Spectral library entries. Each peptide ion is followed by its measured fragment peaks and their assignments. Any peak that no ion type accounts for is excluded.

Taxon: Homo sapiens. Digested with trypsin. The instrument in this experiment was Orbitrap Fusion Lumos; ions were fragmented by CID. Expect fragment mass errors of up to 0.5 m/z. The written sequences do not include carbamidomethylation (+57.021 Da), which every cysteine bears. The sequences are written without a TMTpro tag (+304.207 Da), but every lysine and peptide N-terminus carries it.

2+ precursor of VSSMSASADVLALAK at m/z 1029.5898
m/z=404.2; ab=33; ann=b1
m/z=451.1; ab=65; ann=y1
m/z=491.4; ab=7; ann=b2
m/z=522.3; ab=66; ann=y2
m/z=560.2; ab=7; ann=b3-18
m/z=578.0; ab=7; ann=b3
m/z=635.3; ab=54; ann=y3
m/z=706.3; ab=62; ann=y4
m/z=709.1; ab=26; ann=b4
m/z=796.3; ab=33; ann=b5
m/z=819.4; ab=37; ann=y5
m/z=849.4; ab=20; ann=b6-18
m/z=867.3; ab=37; ann=b6
m/z=918.5; ab=51; ann=y6
m/z=919.4; ab=12; ann=y6 13C
m/z=954.3; ab=24; ann=b7
m/z=1020.5; ab=35; ann=prec-18^2
m/z=1104.6; ab=21; ann=y8
m/z=1140.4; ab=79; ann=b9
m/z=1141.5; ab=10; ann=b9 13C
m/z=1191.6; ab=35; ann=y9
m/z=1239.5; ab=64; ann=b10
m/z=1240.6; ab=10; ann=b10 13C
m/z=1262.7; ab=27; ann=y10
m/z=1349.7; ab=29; ann=y11
m/z=1352.6; ab=92; ann=b11
m/z=1423.7; ab=100; ann=b12
m/z=1424.6; ab=8; ann=b12 13C
m/z=1480.8; ab=10; ann=y12
m/z=1536.7; ab=72; ann=b13
m/z=1537.8; ab=14; ann=b13 13C
m/z=1567.7; ab=13; ann=y13
m/z=1607.8; ab=68; ann=b14
m/z=1654.8; ab=68; ann=y14
Match probability: 99%